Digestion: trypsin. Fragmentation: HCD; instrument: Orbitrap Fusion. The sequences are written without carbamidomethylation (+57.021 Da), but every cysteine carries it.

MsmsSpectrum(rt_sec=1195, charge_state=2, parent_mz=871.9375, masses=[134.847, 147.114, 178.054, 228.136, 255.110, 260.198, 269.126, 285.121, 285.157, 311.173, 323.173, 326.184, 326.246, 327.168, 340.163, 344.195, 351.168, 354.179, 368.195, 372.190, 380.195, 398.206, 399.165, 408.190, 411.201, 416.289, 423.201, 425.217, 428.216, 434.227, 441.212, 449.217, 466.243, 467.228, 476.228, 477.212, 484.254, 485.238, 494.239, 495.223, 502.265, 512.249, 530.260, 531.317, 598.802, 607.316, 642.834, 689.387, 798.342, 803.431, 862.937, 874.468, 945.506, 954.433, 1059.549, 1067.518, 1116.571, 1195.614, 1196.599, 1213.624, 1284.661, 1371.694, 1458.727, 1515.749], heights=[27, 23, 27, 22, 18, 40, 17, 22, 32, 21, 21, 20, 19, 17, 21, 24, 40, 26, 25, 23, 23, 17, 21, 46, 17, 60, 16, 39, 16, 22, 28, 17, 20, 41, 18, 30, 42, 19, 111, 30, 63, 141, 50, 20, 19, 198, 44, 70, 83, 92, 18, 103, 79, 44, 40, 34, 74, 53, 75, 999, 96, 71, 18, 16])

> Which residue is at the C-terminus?
K (lysine).

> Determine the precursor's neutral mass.
The calculation (m/z − 1.00728) × 2 returns 1741.860 Da.

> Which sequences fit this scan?
GGLGSSAPGNAANGTDGVLK, probability 0.99

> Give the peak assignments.
147.114 [y1]; 260.198 [y2]; 416.289 [y4]; 531.317 [y5]; 689.387 [y7]; 803.431 [y8]; 874.468 [y9]; 945.506 [y10]; 1059.549 [y11]; 1116.571 [y12]; 1213.624 [y13]; 607.316 [y13++]; 1284.661 [y14]; 642.834 [y14++]; 1371.694 [y15]; 1458.727 [y16]; 1515.749 [y17]; 228.136 [b3]; 285.157 [b4]; 372.190 [b5]; 530.260 [b7]; 1195.614 [y13-H2O]; 1196.599 [y13-NH3]; 598.802 [y13-NH3++]; 354.179 [b5-H2O]; 441.212 [b6-H2O]; 512.249 [b7-H2O]; 344.195 [a5]; 502.265 [a7]; 862.937 [p-H2O++]; 269.126 [internal-PGN]; 340.163 [internal-APGN]; 411.201 [internal-PGNAA]

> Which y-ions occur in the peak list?
y1, y2, y4, y5, y7, y8, y9, y10, y11, y12, y13, y14, y15, y16 and y17.

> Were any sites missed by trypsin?
Zero missed sites.

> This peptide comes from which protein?
S-layer protein (KsCSTR_09970, A0A6G7GLF5, Kuenenia stuttgartiensis), residues 142 to 161.